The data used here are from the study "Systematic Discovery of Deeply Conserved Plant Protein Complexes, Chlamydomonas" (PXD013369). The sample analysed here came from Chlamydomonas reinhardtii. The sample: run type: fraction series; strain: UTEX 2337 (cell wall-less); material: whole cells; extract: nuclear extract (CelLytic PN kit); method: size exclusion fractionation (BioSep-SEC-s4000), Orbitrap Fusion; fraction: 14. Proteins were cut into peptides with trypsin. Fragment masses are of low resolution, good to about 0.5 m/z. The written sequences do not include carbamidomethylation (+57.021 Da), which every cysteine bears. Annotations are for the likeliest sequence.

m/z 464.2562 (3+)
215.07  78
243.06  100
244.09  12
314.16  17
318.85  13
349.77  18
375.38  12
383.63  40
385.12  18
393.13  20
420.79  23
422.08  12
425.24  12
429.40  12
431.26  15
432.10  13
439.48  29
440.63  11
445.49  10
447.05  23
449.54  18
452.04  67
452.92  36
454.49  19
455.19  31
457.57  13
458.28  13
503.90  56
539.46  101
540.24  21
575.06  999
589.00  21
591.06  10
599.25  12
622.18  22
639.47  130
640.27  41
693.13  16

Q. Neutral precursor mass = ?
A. The neutral mass is 1389.747 Da, from (m/z − 1.00728) × 3.

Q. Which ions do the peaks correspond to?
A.
439.48	y7++
503.90	y8++
539.46	y9++
575.06	y10++
383.63	y10+++
639.47	y11++
243.06	b2+
215.07	a2+

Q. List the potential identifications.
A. LEAAEQLHRPAR
Probability: 99%

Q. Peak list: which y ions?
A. y7, y8, y9, y10 and y11.

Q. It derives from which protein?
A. Nuclear pore complex protein (CHLRE_10g425675v5, A0A2K3D9H2), residues 55 to 66.